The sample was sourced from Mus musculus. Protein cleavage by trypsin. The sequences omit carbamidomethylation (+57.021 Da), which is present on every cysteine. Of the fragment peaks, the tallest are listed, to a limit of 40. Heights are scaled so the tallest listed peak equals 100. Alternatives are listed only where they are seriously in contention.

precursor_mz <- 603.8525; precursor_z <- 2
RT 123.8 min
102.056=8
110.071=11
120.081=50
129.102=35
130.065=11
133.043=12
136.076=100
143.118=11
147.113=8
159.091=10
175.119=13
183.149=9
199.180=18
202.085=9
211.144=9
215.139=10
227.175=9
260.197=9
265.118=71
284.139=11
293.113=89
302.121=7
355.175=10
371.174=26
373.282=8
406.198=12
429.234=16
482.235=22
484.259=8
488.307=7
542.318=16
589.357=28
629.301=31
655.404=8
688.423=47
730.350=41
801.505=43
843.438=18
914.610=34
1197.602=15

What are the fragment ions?
147.113 y1 +K, 260.197 y2 +L, 373.282 y3 +L, 488.307 y4 +D, 589.357 y5 +T, 688.423 y6 +V, 801.505 y7 +I, 293.113 b2 +YE, 406.198 b3 +I, 129.102 y1-H2O, 265.118 a2, 199.180 int(II-CO), 227.175 int(II), 429.234 int(IVTD), 102.056 immonium E, 136.076 immonium Y

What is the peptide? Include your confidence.
YEIIVTDLLK
ID confidence: 0.99
Competing matches: nothing close
Probably co-isolated: CPLLKPWALTFSYGR (3+), giving 175.119 y1, 371.174 b3, 482.235 y4, 484.259 b4, 629.301 y5, 730.350 y6, 843.438 y7, 1197.602 y10